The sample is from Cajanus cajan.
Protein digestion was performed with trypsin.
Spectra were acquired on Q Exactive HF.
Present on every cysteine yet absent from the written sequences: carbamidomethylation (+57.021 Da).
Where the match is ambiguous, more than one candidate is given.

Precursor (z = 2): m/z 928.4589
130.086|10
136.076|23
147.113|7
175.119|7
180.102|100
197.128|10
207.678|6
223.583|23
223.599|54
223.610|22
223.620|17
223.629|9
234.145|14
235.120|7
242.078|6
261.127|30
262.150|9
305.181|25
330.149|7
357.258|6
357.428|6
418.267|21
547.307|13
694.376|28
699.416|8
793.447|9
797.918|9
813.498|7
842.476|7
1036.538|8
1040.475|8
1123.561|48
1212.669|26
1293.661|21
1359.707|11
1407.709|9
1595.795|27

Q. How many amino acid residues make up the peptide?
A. Residue count: 17.

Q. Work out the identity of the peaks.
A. 1123.56 is y10; 261.13 is b2; 694.38 is y6; 1595.80 is y15; 305.18 is y3; 1293.66 is y12; 418.27 is y4; 234.15 is y2; 547.31 is y5; 130.09 is y1-NH3; 197.13 is b2-CH4SO; 793.45 is y7; 1407.71 is y13; 1036.54 is y9; 147.11 is y1; 330.15 is b3-H2O

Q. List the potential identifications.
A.
  IM(ox)STNGLSENVFEIASK 99%

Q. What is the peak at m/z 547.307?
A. That peak, m/z 547.307, is y5: the last 5 residues (EIASK), charge 1+.

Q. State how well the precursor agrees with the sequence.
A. Theory gives m/z 928.4589; the error is then 0.0 ppm.